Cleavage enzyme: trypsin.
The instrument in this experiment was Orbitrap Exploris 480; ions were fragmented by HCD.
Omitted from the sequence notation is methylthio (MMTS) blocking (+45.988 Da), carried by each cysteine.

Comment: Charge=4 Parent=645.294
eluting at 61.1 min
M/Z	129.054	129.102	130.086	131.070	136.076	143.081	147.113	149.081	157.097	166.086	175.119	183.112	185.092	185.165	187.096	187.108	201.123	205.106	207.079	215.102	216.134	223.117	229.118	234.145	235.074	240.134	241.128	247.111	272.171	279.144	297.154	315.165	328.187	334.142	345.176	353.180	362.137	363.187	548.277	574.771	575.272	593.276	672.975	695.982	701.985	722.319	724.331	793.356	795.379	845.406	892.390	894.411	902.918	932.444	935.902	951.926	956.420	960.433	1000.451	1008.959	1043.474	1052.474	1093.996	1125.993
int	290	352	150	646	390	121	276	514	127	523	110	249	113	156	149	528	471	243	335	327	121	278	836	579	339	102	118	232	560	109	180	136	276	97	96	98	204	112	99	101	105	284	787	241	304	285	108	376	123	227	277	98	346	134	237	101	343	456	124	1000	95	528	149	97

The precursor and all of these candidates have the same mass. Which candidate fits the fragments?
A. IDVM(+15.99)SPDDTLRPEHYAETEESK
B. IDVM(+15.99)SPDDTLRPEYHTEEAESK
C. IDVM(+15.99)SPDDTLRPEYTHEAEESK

(A)
Compare the matched b and y ions: 17 for A, 14 for B and 13 for C.

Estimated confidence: 99%
Assigned peaks: 129.102 y1-H2O, 130.086 y1-NH3, 136.076 immonium Y, 147.113 y1, 157.097 int. SP-CO, 185.092 int. SP, 187.108 int. DV-CO, 201.123 a2, 207.079 int. M(+15.99)S-CO, 215.102 int. DV, 216.134 y2-H2O, 229.118 b2, 234.145 y2, 235.074 int. M(+15.99)S, 247.111 int. VM(+15.99), 328.187 b3, 334.142 int. VM(+15.99)S, 345.176 y3-H2O, 362.137 int. DVM(+15.99), 363.187 y3, 593.276 y5, 672.975 y17+++, 701.985 y18+++, 722.319 y6, 793.356 y7, 845.406 y14++, 894.411 y15-NH3++, 902.918 y15++, 951.926 y16-NH3++, 956.420 y8, 960.433 y16++, 1000.451 y17-NH3++, 1008.959 y17++, 1043.474 y18-H2O++, 1052.474 y18++, 1093.996 y19-CH4SO++, 1125.993 y19++